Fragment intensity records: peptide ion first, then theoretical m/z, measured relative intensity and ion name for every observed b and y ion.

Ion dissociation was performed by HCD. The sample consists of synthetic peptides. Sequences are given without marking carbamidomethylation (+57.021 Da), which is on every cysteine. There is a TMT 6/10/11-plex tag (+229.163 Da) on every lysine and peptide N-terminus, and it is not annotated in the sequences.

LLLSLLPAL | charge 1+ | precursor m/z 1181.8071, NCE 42
203.139 1 y2
300.192 4 y3
343.254 100 b1
456.338 69 b2
569.422 38 b3
656.454 34 b4
769.539 2 b5

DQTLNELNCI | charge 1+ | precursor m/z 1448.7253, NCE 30
345.197 32 b1
473.256 21 b2
574.303 30 b3
687.387 51 b4
801.430 45 b5
930.473 100 b6
1043.557 76 b7
1104.535 6 y9
1157.600 52 b8
1317.631 27 b9

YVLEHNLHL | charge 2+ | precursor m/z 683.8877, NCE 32
269.161 79 y2
382.245 10 y3
393.234 8 b1
436.247 28 b5^2
492.302 11 b2
493.269 100 b6^2
496.288 7 y4
549.811 52 b7^2
605.386 9 b3
618.340 50 b8^2
633.347 6 y5
734.429 29 b4
762.389 3 y6
871.488 18 b5
875.473 3 y7
974.542 3 y8
985.530 44 b6
1098.615 39 b7

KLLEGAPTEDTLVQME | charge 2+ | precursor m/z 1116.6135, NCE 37
148.060 17 y1
279.101 8 y2
407.159 2 y3
587.428 30 b1
634.903 16 b8^2
699.424 21 b9^2
700.512 16 b2
756.937 100 b10^2
807.461 48 b11^2
813.596 16 b3
864.003 12 b12^2
942.639 23 b4
999.660 24 b5
1070.697 47 b6
1268.798 2 b8
1397.840 1 b9
1512.867 4 b10
1613.915 2 b11

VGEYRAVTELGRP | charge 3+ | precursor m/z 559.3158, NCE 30
116.071 9 y1
329.193 2 y3
329.239 3 b1
386.260 1 b2
417.737 10 b5^2
442.277 10 y4
453.256 2 b6^2
502.790 3 b7^2
515.303 49 b3
571.320 4 y5
581.322 100 y10^2
617.835 16 b9^2
672.367 8 y6
674.377 8 b10^2
678.366 2 b4
702.888 4 b11^2
771.436 3 y7
842.473 5 y8

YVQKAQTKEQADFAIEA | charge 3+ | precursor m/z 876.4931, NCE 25
332.182 37 y3
393.234 25 b1
489.313 25 b4^2
524.831 25 b5^2
550.287 12 y5
588.861 37 b6^2
639.385 12 b7^2
818.013 25 b8^2
882.535 37 b9^2
1039.596 50 b12^2
1113.130 37 b13^2
1118.123 12 y16^2
1148.649 100 b14^2
1205.191 62 b15^2

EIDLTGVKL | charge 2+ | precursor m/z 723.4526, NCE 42
359.213 72 b1
472.297 18 b2
489.360 33 y2
587.324 100 b3
588.428 9 y3
645.450 27 y4
657.905 8 b8^2
700.408 23 b4
746.497 27 y5
801.456 19 b5
858.477 28 b6
859.581 24 y6
957.545 18 b7
974.608 18 y7
1087.692 9 y8

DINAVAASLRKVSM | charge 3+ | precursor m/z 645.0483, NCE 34
150.058 9 y1
237.090 12 y2
345.197 75 b1
425.263 5 y5^2
458.281 21 b2
481.805 7 y6^2
525.321 9 y7^2
560.839 7 y8^2
572.324 39 b3
596.358 12 y9^2
620.864 20 b10^2
643.361 100 b4
681.410 14 y11^2
693.417 23 y4
738.432 36 y12^2
742.430 38 b5
794.974 54 y13^2
813.467 23 b6
884.504 11 b7
971.536 5 b8
1120.671 4 y8
1191.708 9 y9

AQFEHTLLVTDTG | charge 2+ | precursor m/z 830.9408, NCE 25
177.087 2 y2
301.207 1 b1
393.162 4 y4
472.245 17 b6^2
492.230 4 y5
528.787 42 b7^2
576.334 6 b3
585.329 100 b8^2
605.314 3 y6
634.864 64 b9^2
685.388 17 b10^2
705.377 4 b4
718.398 2 y7
742.901 61 b11^2
793.425 29 b12^2
842.436 8 b5
943.484 5 b6
1056.568 6 b7
1169.652 7 b8
1268.720 3 b9